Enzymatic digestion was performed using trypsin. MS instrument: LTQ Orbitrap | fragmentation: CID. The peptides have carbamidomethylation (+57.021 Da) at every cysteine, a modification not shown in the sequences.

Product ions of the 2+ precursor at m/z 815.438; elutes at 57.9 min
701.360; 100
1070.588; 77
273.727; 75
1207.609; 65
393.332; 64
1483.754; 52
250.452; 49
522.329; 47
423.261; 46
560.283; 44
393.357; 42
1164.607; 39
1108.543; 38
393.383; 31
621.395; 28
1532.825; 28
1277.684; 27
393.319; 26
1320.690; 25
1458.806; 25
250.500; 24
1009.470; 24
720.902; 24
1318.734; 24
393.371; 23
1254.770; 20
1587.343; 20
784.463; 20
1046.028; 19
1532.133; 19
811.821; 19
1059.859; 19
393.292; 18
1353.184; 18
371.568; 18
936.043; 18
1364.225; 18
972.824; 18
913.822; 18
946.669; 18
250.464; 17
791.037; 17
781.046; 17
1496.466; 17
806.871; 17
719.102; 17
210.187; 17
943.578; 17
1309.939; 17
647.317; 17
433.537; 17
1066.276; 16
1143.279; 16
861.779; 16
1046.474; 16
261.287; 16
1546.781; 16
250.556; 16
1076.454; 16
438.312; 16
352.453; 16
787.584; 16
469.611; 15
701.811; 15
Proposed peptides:
#1 (+43.01)-QFQLSAQYVVLYK, 90%
Mods: carbamylation on the N-terminus; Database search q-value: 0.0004; Precursor neutral mass: 1628.861 Da; Stretches of unproven order: F2-L4, A6-Q7
Peak annotations: 423.261 -> y3 | 522.329 -> y4 | 560.283 -> b4 | 621.395 -> y5 | 647.317 -> b5 | 720.902 -> y12-H2O 2+ | 784.463 -> y6 | 1009.470 -> b8 | 1070.588 -> y9 | 1108.543 -> b9 | 1207.609 -> b10 | 1320.690 -> b11 | 1458.806 -> y12 | 1483.754 -> b12